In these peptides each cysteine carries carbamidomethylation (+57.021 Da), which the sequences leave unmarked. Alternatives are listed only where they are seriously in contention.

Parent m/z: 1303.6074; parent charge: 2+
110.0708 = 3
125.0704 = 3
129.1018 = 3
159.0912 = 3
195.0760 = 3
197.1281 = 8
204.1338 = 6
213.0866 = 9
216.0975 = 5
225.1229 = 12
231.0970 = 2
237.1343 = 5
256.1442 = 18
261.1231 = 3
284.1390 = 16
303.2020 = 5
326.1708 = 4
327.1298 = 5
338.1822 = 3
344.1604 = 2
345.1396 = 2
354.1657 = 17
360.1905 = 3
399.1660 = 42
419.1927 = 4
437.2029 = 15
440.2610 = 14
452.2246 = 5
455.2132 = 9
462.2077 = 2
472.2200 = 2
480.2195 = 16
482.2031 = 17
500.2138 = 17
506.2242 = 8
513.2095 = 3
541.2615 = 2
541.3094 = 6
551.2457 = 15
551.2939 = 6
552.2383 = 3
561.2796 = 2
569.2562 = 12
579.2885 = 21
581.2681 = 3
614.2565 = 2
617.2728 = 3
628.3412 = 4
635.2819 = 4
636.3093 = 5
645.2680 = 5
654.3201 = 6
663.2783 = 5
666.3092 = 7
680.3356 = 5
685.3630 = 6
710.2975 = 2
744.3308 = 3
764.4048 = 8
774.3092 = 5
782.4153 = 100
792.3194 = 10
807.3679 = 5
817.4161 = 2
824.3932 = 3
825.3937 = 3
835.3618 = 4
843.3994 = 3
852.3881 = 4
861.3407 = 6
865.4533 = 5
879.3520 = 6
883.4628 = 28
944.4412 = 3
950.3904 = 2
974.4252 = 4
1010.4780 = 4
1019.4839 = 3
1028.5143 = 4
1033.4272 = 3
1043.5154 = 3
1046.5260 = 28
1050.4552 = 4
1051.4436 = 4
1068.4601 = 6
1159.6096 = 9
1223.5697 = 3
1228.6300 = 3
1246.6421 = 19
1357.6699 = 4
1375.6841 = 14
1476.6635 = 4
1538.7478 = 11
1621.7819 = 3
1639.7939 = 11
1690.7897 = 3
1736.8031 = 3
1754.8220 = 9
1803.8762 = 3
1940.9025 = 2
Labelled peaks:
Imm-H 110.0708
y1-H2O 129.1018
Imm-W 159.0912
a2 197.1281
y2 204.1338
internal-ET-H2O 213.0866
internal-TN 216.0975
b2 225.1229
internal-ET 231.0970
internal-HV 237.1343
internal-PW-CO 256.1442
internal-PW 284.1390
y3 303.2020
a3 326.1708
internal-ETN-H2O 327.1298
internal-THV 338.1822
internal-ETN 345.1396
b3 354.1657
internal-PWD 399.1660
internal-YTPG 419.1927
b4-H2O 437.2029
y4 440.2610
b4 455.2132
internal-PGSTH 480.2195
internal-PWDT 500.2138
internal-NPWD 513.2095
a5 541.2615
y5 541.3094
b5-H2O 551.2457
b5 569.2562
internal-PGSTHV 579.2885
y6 628.3412
internal-PWDTY 663.2783
b6 666.3092
y7 685.3630
y8-H2O 764.4048
y8 782.4153
internal-PWDTYE 792.3194
a7 824.3932
a7 isotope 825.3937
b7-NH3 835.3618
b7 852.3881
y9-H2O 865.4533
y9 883.4628
b8-NH3 950.3904
y18-H2O++ 1010.4780
y18++ 1019.4839
y10-H2O 1028.5143
y10 1046.5260
b9-H2O 1050.4552
b9-NH3 1051.4436
b9 1068.4601
y11 1159.6096
y12-H2O 1228.6300
y12 1246.6421
y13-H2O 1357.6699
y13 1375.6841
y14 1538.7478
y15-H2O 1621.7819
y15 1639.7939
y16-H2O 1736.8031
y16 1754.8220
y17 1940.9025
Peptide: [Gln->pyro-Glu]-QLETNPWDTYESIYTPGSTHVGK (prob. 0.99)
Theoretical neutral mass: 2605.1973 Da
Precursor error: +1.1 ppm
Share of listed intensity explained: 81%
Cleavages seen: 20 of 22
Order not fixed by the main ion series: Q1-L2, G22-K23

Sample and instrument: Taxon: Prevotella intermedia ATCC 25611 = DSM 20706. Sample conditions: strain: ATCC 25611; medium: brain-heart infusion and tryptic soy broth with hemin, vitamin K and cysteine; time: 24 h growth. Protease for the digest: trypsin. MS used: Orbitrap Fusion Lumos.